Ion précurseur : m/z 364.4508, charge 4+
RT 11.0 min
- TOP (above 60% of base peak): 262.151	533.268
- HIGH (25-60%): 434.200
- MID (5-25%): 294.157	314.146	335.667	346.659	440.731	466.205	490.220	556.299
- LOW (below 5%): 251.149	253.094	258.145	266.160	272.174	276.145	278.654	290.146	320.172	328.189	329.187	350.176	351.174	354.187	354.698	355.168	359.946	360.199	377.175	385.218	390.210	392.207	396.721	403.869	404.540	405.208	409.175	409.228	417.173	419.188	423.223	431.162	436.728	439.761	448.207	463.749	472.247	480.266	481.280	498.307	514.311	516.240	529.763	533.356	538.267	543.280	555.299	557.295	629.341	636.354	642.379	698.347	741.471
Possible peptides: {"VRELMKGEDHLK": "high"}
Mods: none; Precursor mass error: +2.0 ppm; Matched intensity: 6%; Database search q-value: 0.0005; Organism: Myxococcus xanthus; Order taken from the database: V1-E3, G7-E8, H10-K12
Fragment ions: p-H2O^4+ at 359.946 | p-NH3^4+ at 360.199 | b3 at 385.218 | y7-NH3^2+ at 405.208 | b8-NH3^2+ at 463.749 | b8^2+ at 472.247 | b4-NH3 at 481.280 | b4 at 498.307 | b9^2+ at 529.763 | b5 at 629.341 | y6 at 698.347

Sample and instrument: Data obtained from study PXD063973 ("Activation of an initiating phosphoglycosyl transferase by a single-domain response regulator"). Species sampled: Myxococcus xanthus DK 1622. Recorded for this sample: strain: DK1622 background; material: cells. Digested with trypsin. Mass spectrometer: Orbitrap Exploris 480. Fragmentation method: HCD.